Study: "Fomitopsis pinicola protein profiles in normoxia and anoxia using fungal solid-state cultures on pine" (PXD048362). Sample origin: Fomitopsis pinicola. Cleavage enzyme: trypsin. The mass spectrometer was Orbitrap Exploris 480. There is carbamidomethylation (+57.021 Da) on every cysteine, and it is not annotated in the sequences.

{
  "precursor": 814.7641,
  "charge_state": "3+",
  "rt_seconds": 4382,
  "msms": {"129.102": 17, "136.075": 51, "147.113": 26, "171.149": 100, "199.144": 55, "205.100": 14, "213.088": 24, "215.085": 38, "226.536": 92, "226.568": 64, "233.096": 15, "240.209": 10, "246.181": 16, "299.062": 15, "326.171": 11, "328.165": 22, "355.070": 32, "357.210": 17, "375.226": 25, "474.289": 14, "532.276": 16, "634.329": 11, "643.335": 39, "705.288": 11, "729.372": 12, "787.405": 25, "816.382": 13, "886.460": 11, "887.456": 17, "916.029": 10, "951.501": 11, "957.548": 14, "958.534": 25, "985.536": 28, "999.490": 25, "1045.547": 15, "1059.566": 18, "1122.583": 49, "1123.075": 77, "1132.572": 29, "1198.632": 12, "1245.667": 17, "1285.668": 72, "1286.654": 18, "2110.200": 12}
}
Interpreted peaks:
ion	m/z
a2	171.149
y19++ M+1	1123.075
b2	199.144
Y immonium	136.075
y19++	1122.583
y10	1132.572
b8	985.536
y1	147.113
y3	375.226
y11	1245.667
y1-H2O	129.102
y3-H2O	357.210
y2	246.181
y9	1045.547
y4	474.289
a8	957.548
y13++	729.372
internal IPD	326.171
Call: VVYEQRPIPDISDDEVLVEVK (high)
Modifications: none; Elemental formula: C109H176N26O37; Theoretical neutral mass: 2441.2690 Da; Precursor error: +0.6 ppm; Share of listed intensity explained: 46%; Bonds covered: 9 of 20; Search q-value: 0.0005; Protein match: Enoyl reductase (ER) domain-containing protein (FOMPIDRAFT_1022297, S8FR83); Protein positions: 15-35; Cleavage: one end was not made by the enzyme; Order taken from the database: Y3-I8, P9-D10, D13-L17